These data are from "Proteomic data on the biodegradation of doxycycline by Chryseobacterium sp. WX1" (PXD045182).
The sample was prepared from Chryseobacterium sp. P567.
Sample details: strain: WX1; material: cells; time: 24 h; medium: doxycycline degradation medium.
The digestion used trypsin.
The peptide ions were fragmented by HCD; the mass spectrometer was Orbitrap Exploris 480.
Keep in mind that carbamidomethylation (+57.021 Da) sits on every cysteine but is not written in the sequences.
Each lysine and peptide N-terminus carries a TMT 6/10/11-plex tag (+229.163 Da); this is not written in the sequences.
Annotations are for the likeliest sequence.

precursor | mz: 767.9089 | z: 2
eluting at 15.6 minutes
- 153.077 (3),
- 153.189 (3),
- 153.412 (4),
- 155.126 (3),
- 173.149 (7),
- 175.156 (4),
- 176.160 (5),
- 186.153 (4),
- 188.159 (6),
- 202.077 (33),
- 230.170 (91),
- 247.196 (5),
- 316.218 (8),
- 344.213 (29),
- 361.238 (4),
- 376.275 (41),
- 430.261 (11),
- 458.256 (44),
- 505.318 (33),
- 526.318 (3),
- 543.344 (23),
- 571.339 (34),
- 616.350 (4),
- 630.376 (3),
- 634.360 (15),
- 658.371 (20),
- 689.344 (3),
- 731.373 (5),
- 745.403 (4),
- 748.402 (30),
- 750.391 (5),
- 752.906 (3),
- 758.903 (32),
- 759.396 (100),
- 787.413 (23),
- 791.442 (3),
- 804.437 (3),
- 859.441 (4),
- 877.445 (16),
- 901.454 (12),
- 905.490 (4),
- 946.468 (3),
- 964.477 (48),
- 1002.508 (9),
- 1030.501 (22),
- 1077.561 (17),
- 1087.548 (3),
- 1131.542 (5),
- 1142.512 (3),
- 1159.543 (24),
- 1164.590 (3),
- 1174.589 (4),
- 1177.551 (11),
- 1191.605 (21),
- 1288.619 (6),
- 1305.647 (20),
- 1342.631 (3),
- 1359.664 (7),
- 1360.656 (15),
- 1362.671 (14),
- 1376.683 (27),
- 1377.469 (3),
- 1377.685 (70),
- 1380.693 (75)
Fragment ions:
y1: 376.275
y2: 505.318
y3: 634.360
y4: 748.402
y5: 877.445
y6: 964.477
y7: 1077.561
y8: 1191.605
b1: 344.213
b2: 458.256
b3: 571.339
b4: 658.371
b5: 787.413
b6: 901.454
b7: 1030.501
b8: 1159.543
y3-18: 616.350
y4-17: 731.373
y5-18: 859.441
y6-18: 946.468
b8-17: 1142.512
a1: 316.218
a2: 430.261
a3: 543.344
a4: 630.376
a7: 1002.508
a8: 1131.542
p-18(2+): 758.903
p-17(2+): 759.396
intact tag: 230.170
Peptide call: NNLSENEEK
ID confidence: secure, 99%
Molecular formula: C58[13C]8H109N15[15N]2O24
Theoretical neutral mass: 1533.8040 Da
Mass error: -0.5 ppm
Matched intensity: 66%
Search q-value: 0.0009
Order not shown by the fragments: none